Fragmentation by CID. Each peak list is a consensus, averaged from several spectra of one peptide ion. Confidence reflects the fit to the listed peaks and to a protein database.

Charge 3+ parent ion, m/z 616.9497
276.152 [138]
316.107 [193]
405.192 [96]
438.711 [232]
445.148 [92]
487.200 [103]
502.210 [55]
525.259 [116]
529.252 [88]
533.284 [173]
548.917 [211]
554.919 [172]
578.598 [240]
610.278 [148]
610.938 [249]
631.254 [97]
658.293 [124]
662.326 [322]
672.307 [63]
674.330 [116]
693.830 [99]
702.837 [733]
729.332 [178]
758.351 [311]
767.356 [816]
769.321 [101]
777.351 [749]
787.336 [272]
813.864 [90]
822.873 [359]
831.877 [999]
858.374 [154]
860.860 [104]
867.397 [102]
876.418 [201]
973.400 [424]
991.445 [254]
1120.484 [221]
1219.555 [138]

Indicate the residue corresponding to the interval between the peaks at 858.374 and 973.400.
It works out to 115.026, which fits aspartate (D) (residue mass 115.027).

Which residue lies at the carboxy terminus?
K, lysine.

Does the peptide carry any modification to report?
None to report.

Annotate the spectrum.
ion	m/z
y2 +EK	276.15
y3 +E	405.19
y4 +K	533.28
y5 +E	662.33
y6 +D	777.35
y7 +V	876.42
y7++	438.71
y8 +D	991.45
y9 +E	1120.48
y10 +V	1219.56
y10++	610.28
y11++ +K	674.33
y12++ +G	702.84
y13++ +E	767.36
y14++ +E	831.88
y14+++	554.92
y15++ +A	867.40
y15+++	578.60
b3 +DAE	316.11
b4 +E	445.15
b7 +GKV	729.33
b8 +E	858.37
b9 +D	973.40
b9++	487.20
b14++	787.34
y12-H2O++	693.83
y13-H2O++	758.35
y14-H2O++	822.87
precursor-H2O+++	610.94
internal DEKE	502.21

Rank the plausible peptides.
DAEEGKVEDVDEKEEK
ID confidence: 99%